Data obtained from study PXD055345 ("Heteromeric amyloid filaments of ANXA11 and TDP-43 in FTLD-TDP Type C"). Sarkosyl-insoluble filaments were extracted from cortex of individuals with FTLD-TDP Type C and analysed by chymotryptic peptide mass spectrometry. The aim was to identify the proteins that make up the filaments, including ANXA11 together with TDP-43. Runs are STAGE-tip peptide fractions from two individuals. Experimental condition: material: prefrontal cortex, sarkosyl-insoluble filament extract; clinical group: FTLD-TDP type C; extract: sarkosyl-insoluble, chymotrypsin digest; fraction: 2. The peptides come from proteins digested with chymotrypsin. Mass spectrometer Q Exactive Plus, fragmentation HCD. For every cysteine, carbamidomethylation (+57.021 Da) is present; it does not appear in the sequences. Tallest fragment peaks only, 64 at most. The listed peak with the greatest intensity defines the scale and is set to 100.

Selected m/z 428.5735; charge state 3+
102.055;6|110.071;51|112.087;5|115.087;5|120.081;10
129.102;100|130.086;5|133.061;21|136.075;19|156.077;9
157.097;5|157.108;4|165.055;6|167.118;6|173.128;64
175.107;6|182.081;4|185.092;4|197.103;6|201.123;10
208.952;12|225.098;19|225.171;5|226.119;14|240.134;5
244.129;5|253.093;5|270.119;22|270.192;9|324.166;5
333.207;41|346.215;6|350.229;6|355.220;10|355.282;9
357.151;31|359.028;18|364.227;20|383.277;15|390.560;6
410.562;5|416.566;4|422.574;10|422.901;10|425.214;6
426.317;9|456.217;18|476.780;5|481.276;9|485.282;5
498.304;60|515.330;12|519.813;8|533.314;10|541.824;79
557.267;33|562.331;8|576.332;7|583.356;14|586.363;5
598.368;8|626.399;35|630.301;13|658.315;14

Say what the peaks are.
y1 133.061 | y2 270.119 | y3 357.151 | y4 456.217 | y5 557.267 | y6 658.315 | b2 270.192 | b3 383.277 | b4 498.304 | b5 626.399 | b6 2+ 364.227 | b10 2+ 576.332 | y2-NH3 253.093 | b4-NH3 481.276 | b6-H2O 2+ 355.220 | a3 355.282 | precursor-H2O 3+ 422.574 | precursor-NH3 3+ 422.901 | VSH internal 324.166 | TVSH internal 425.214 | immonium H 110.071 | immonium R-NH3 112.087

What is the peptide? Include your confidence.
RLLDKTTVSHN
Conf.: confident, 99%